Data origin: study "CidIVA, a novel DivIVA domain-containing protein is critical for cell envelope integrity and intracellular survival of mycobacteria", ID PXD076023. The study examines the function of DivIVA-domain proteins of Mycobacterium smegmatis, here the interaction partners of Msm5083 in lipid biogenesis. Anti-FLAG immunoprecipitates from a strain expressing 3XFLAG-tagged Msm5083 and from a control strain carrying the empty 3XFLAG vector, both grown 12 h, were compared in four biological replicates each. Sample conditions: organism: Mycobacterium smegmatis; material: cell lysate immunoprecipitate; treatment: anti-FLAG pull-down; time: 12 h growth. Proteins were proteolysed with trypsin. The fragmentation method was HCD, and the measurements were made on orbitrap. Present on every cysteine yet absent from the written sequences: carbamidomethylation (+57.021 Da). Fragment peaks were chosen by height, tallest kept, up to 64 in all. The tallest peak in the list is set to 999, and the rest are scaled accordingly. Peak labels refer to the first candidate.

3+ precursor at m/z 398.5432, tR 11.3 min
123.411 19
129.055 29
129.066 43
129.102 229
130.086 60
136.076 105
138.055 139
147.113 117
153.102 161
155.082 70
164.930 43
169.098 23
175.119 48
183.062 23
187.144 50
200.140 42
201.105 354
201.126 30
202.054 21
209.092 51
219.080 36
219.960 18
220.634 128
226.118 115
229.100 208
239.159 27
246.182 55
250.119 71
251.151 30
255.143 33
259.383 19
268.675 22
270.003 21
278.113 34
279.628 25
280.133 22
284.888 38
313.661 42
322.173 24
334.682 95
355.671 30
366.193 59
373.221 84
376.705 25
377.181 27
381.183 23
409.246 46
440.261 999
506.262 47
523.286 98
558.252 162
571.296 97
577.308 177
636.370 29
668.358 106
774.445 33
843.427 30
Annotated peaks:
- y1-H2O, 129.102
- y1-NH3, 130.086
- imm. Y, 136.076
- y1, 147.113
- b2, 200.140
- y2, 246.182
- b5++, 279.628
- y3, 409.246
- y4-NH3, 506.262
- y4, 523.286
- b5, 558.252
- y5, 636.370
Sequences that fit:
  AKENDLNYVK - near certain, 99%
Precursor mass error: -0.9 ppm
Explained intensity: 21%
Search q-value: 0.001